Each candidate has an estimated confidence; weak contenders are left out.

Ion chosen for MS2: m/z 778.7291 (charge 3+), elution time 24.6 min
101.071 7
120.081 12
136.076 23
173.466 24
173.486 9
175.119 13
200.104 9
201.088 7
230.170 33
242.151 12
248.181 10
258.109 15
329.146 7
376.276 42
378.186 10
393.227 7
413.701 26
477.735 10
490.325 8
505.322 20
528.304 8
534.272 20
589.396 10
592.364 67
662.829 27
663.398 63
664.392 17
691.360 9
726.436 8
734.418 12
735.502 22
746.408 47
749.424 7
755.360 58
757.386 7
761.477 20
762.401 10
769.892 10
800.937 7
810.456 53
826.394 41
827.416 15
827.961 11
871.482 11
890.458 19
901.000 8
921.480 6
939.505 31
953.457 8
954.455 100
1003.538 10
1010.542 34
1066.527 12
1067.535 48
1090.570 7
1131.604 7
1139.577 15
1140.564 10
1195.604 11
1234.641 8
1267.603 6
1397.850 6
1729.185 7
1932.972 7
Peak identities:
y1 +K[TMT6plex] 376.276
y2 +E 505.322
y4 +AS 663.398
y5 +F 810.456
y6 +E 939.505
y7 +A 1010.542
y8 +E 1139.577
b5 755.360
b6 +A 826.394
b7 +Q 954.455
b8 +L 1067.535
b9 +Q 1195.604
y6-H2O 921.480
b5-CH4SO 691.360
b6-CH4SO 762.401
b7-CH4SO 890.458
b8-CH4SO 1003.538
b9-CH4SO 1131.604
internal AQ 200.104
internal EA 201.088
internal QL 242.151
internal QE 258.109
internal QEA 329.146
Imm-Q 101.071
Imm-F 120.081
Imm-Y 136.076
intact tag 230.170
Possible sequences:
#1 [TMT6plex]-GM[Oxidation]SAYAQLQEAEFASEK[TMT6plex] [0.99]
Mods: a TMT 6/10/11-plex tag on the N-terminus, oxidation on M2 and a TMT 6/10/11-plex tag on K17
Matched intensity: 58%
Cleavages seen: 11 of 16
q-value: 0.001
Observed mass: 2333.165 Da
Residues whose order the peaks leave open: G1-Y5, A14-S15

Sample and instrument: Sample: Chlamydomonas reinhardtii. The sample: material: extracellular vesicles from culture medium. The proteins underwent trypsin digestion. Tandem mass spectra were obtained on Orbitrap Fusion by means of HCD fragmentation.